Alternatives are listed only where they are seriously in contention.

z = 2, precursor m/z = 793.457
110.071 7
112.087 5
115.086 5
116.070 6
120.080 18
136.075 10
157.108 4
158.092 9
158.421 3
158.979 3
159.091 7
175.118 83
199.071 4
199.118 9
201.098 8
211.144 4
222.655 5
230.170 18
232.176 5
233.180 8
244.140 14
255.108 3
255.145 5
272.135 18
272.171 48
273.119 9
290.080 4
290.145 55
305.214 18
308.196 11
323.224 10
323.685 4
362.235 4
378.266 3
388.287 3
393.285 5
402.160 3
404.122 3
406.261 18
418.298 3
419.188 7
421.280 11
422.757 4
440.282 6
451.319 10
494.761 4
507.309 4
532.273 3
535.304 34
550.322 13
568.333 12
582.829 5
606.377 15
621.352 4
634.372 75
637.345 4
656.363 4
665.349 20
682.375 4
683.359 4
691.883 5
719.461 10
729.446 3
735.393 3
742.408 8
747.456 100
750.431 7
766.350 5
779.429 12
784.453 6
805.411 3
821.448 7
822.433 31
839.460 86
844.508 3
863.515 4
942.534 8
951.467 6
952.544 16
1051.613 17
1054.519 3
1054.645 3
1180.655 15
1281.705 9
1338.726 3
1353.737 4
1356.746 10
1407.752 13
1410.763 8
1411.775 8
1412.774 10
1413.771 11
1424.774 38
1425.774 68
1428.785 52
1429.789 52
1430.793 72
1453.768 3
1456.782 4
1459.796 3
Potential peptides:
1) (+304.21)-TEVIPPLIEN(+0.98)R (confidence 99%)
PTMs: a TMTpro tag on the N-terminus and deamidation on N10 | Elemental formula: C65[13C]7H121N15[15N]2O22 | Monoisotopic mass: 1584.9048 Da | Bond coverage: 9 of 10 | Taxon: Homo sapiens | Observed mass: 1584.899 Da | Residues whose order the peaks leave open: P6-L7
Labelled peaks:
747.456: b4
839.460: y7
175.118: y1
634.372: b3
290.145: y2
535.304: b2
822.433: y7-17
665.349: int. PPLIEN(+0.98)
305.214: intact tag
406.261: b1
272.135: y2-18
1051.613: y9
952.544: y8
1180.655: y10
606.377: a3
550.322: int. PPLIE
308.196: int. IPP
421.280: int. IPPL
719.461: a4
273.119: y2-17
158.092: y1-17
742.408: y6
419.188: y3
821.448: y7-18
784.453: prec-18(2+)
112.087: immonium R-17
507.309: a2
157.108: y1-18
211.144: int. IP
378.266: a1
729.446: b4-18
532.273: y4
1054.645: b7
844.508: b5
402.160: y3-17

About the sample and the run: Taxon: Homo sapiens. Digestion: trypsin. The peptide ions were fragmented by HCD; the mass spectrometer was Orbitrap Exploris 480.